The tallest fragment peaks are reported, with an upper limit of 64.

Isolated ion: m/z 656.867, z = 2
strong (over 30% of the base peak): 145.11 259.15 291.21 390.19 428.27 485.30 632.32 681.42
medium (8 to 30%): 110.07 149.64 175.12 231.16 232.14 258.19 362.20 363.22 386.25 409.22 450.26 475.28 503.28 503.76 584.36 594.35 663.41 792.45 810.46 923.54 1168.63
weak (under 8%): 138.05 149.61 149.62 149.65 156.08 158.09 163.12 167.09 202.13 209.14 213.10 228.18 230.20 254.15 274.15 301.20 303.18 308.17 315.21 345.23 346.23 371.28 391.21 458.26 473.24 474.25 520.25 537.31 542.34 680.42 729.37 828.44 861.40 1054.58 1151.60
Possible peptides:
* [+144.1021]-NMLEPVGHK[+144.1021]	99%
Molecular formula: C52[13C]6H97N15[15N]2O15S | Monoisotopic mass: 1311.7213 Da | Intensity explained: 67% | From protein: Phospholipase B1, membrane-associated (Plb1, Q3TTY0) | Location: 675-683 | Protein's organism: Mus musculus | Order taken from the database: none
Fragment annotation: 291.21 [y1], 428.27 [y2], 485.30 [y3], 584.36 [y4], 681.42 [y5], 810.46 [y6], 923.54 [y7], 1054.58 [y8], 259.15 [b1], 390.19 [b2], 503.28 [b3], 632.32 [b4], 729.37 [b5], 828.44 [b6], 792.45 [y6-H2O], 231.16 [a1], 362.20 [a2], 475.28 [a3], 254.15 [int(PVG)], 391.21 [int(PVGH)], 110.07 [immonium H], 145.11 [whole tag]

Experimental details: Sample from Mus musculus. Conditions of this sample: material: sperm; itraq mix: Cmtm4 knockout and wild type. The protein sample was treated with trypsin for digestion. Analysis was carried out on Q Exactive.